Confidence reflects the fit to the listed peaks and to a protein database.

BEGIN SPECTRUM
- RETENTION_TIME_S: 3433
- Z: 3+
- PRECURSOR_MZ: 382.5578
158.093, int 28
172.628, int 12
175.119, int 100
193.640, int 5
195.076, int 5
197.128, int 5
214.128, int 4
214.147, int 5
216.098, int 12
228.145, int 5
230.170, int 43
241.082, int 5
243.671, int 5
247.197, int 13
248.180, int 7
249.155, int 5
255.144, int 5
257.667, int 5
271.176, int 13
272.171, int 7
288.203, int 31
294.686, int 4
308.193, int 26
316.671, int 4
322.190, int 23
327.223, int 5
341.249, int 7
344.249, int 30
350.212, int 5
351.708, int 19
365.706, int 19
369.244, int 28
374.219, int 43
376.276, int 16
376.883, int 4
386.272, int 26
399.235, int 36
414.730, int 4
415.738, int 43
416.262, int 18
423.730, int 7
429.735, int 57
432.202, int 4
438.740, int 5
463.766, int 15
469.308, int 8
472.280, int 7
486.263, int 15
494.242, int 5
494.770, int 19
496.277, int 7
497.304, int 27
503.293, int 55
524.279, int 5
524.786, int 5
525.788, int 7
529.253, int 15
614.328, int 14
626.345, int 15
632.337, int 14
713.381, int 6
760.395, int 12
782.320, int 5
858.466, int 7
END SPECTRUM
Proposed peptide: (+229.16)-RQESQLR 0.99
Modifications: a TMT 6/10/11-plex tag on the N-terminus
Error: +0.0 ppm
Intensity explained: 58%
Bond coverage: 6 of 6
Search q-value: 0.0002
From protein: CKLF-like MARVEL transmembrane domain-containing protein 6 (CMTM6, Q9NX76)
Protein positions: 160-166
Organism: Homo sapiens
Measured neutral mass: 1144.652 Da
What each peak is:
m/z 175.119: y1
m/z 288.203: y2
m/z 416.262: y3
m/z 503.293: y4
m/z 632.337: y5
m/z 316.671: y5 2+
m/z 760.395: y6
m/z 386.272: b1
m/z 193.640: b1 2+
m/z 257.667: b2 2+
m/z 322.190: b3 2+
m/z 365.706: b4 2+
m/z 858.466: b5
m/z 429.735: b5 2+
m/z 158.093: y1-NH3
m/z 271.176: y2-NH3
m/z 399.235: y3-NH3
m/z 486.263: y4-NH3
m/z 614.328: y5-H2O
m/z 497.304: b2-NH3
m/z 249.155: b2-NH3 2+
m/z 626.345: b3-NH3
m/z 713.381: b4-NH3
m/z 376.883: prec-NH3 3+
m/z 216.098: internal-SQ
m/z 230.170: cleaved tag

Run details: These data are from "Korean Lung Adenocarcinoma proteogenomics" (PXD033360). Sample from Homo sapiens. Experimental condition: material: lung tissue; clinical group: never-smoker lung adenocarcinoma without EGFR or ALK alteration; extract: tryptic peptides, high-pH reversed-phase fraction, global proteome; fraction: 16. The sample was digested using trypsin. How were the spectra acquired? On Q Exactive, using HCD.